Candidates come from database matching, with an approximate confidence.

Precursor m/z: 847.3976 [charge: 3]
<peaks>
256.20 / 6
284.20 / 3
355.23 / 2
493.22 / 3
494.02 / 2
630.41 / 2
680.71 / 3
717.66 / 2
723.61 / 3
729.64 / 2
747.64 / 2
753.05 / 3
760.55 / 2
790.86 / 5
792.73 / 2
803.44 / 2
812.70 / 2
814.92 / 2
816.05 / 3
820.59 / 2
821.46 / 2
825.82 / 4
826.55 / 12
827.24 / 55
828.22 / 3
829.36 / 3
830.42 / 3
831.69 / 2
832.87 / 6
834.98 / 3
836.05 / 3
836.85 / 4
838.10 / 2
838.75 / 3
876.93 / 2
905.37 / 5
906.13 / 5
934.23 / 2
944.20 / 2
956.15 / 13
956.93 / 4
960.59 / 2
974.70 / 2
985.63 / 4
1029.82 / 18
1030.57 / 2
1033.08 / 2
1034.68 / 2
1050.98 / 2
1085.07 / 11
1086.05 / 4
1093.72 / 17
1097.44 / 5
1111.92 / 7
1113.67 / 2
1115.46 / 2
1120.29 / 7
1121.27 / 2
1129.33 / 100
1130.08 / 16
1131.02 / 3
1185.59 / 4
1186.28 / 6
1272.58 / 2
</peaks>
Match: (cam)-ILAQM(ox)TGTEYMQDPDEEALRR (confidence 85%) or none of these (confidence 15%)
Theoretical neutral mass: 2539.1683 Da; Intensity explained: 58%; Bond coverage: 9 of 20; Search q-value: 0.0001; Organism: Mus musculus; Neutral mass: 2539.171 Da; Stretches of unproven order: G7-T8, E9-D13, D15-R21
Peaks accounted for: 1129.33 = y19++; 827.24 = b14++; 1029.82 = y17++; 1093.72 = y18++; 956.15 = y16++; 826.55 = y13++; 256.20 = a2; 905.37 = y15++; 985.63 = y8; 1185.59 = y20++; 284.20 = b2; 355.23 = b3

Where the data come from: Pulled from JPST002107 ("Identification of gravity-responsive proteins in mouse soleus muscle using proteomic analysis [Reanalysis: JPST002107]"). The biological source of the sample is Mus musculus. Conditions of this sample: strain: C57BL/6J; material: soleus muscle; treatment: hypergravity. Enzymatic digestion was performed using trypsin. Measured on LTQ Orbitrap Elite. Low-resolution MS/MS; allow 0.5 m/z on fragment masses.